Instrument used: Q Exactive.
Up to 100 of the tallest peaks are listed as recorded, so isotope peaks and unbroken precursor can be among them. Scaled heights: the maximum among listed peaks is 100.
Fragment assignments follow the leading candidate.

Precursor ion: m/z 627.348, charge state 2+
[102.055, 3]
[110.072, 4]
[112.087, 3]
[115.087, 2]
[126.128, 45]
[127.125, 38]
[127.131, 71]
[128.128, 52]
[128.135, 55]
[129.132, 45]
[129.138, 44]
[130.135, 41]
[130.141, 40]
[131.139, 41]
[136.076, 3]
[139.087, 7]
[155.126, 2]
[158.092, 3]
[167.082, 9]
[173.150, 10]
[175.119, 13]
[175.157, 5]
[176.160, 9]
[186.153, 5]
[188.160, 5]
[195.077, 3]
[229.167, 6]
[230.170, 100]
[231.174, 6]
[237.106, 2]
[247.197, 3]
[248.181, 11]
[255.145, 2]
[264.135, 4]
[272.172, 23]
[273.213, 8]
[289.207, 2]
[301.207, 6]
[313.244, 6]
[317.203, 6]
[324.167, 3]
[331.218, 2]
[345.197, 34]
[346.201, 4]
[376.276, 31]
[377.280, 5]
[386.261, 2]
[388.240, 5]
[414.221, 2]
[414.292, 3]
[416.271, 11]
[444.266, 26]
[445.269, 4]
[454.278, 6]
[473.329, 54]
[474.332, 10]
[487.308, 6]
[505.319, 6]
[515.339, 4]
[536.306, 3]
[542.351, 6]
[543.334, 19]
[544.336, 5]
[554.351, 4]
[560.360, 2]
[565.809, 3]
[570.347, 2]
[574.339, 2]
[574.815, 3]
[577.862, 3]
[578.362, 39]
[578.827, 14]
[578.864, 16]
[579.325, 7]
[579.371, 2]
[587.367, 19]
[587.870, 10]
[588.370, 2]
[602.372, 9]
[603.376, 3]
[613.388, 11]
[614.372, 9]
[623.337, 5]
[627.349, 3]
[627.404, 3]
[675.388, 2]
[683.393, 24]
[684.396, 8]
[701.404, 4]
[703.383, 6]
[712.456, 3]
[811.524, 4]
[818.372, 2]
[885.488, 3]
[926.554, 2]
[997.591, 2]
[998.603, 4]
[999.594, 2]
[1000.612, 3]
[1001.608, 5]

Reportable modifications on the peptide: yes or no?
Yes. Mods: a TMT 6/10/11-plex tag on the N-terminus, phosphorylation on S5 and a TMT 6/10/11-plex tag on K7.

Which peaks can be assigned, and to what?
376.276: y1 +K[TMT6plex]
473.329: y2 +P
345.197: b1 +[TMT6plex]-D
444.266: b2 +V
543.334: b3 +V
614.372: b4 +A
542.351: y3-H3PO4
613.388: y4-H3PO4
712.456: y5-H3PO4
811.524: y6-H3PO4
683.393: b5-H3PO4
317.203: a1
416.271: a2
515.339: a3
578.362: precursor-H3PO4++
627.349: precursor++
230.170: tag ion
126.128: reporter
127.125: reporter
127.131: reporter
128.128: reporter
128.135: reporter
129.132: reporter
129.138: reporter
130.135: reporter
130.141: reporter
131.139: reporter
231.174: tag ion isotope
346.201: b1 isotope
377.280: y1 isotope
445.269: b2 isotope
474.332: y2 isotope
544.336: b3 isotope
578.864: precursor-H3PO4++ isotope
579.371: precursor-H3PO4++ 2nd isotope
684.396: b5-H3PO4 isotope

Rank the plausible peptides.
{"[TMT6plex]-DVVAS[Phospho]PK[TMT6plex]": 0.90}

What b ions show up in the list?
b1, b2, b3 and b4.

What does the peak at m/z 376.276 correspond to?
Peak m/z 376.276 -> y1: the last residue (K), charge 1+.